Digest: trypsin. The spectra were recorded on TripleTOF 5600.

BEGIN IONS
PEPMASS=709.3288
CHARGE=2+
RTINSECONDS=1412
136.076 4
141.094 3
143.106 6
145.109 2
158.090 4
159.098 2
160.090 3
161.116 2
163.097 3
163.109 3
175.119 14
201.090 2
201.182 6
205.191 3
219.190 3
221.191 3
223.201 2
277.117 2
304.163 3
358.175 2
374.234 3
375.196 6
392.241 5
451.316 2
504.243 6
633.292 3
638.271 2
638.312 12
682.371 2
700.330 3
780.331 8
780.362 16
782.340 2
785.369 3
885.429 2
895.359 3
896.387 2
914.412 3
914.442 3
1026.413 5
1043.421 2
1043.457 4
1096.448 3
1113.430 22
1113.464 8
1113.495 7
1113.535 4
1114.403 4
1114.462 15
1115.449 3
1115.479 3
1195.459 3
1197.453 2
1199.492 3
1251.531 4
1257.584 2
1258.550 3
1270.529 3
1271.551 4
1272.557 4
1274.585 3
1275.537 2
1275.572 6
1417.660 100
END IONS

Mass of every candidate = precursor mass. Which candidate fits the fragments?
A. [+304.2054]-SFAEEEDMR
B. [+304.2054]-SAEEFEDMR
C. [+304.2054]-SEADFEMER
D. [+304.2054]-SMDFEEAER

Candidate D.

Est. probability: 0.99
Assignments:
y1-NH3 158.090
y1 175.119
y2 304.163
y3-NH3 358.175
y3 375.196
b1 392.241
y4 504.243
y5 633.292
b3 638.312
prec-H2O^2+ 700.330
y6 780.362
b4 785.369
b5 914.412
y8 1026.413
b6 1043.457
prec 1417.660